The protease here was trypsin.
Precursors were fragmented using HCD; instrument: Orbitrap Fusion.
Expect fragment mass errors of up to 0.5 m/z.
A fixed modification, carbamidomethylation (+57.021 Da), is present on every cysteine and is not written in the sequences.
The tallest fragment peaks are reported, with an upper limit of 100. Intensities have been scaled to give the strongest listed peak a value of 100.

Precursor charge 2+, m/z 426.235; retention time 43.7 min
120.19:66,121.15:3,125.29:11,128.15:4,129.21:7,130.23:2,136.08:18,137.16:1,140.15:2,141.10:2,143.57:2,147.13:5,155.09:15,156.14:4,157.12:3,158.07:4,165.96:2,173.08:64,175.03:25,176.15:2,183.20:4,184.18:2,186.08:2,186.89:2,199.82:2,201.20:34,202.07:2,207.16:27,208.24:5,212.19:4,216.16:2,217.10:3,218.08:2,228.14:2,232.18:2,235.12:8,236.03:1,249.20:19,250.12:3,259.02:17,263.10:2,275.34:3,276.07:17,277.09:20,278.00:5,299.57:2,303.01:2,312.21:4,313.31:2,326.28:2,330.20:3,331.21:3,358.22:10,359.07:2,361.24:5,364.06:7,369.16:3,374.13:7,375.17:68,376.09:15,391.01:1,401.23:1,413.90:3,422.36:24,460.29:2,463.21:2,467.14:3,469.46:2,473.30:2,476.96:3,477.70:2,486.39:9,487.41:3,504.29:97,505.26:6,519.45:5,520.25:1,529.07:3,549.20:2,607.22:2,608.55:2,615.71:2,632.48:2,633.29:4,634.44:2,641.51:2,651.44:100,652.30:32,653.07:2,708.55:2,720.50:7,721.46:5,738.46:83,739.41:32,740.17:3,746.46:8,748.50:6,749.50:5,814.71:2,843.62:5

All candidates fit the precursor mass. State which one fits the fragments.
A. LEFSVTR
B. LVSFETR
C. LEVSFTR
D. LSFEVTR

LSFEVTR (D). Tally of matched b and y ions: 5 for A, 4 for B, 3 for C and 9 for D.

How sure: high, 99%
Ions assigned:
651.44: y5
504.29: y4
738.46: y6
375.17: y3
120.19: immonium F
173.08: a2
201.20: b2
652.30: y5 isotope
739.41: y6 isotope
175.03: y1
259.02: y2-NH3
276.07: y2
376.09: y3 isotope
358.22: y3-NH3
486.39: y4-H2O
505.26: y4 isotope
633.29: y5-H2O
183.20: b2-H2O
158.07: y1-NH3
330.20: b3-H2O
487.41: y4-H2O isotope
359.07: y3-NH3 isotope
634.44: y5-H2O isotope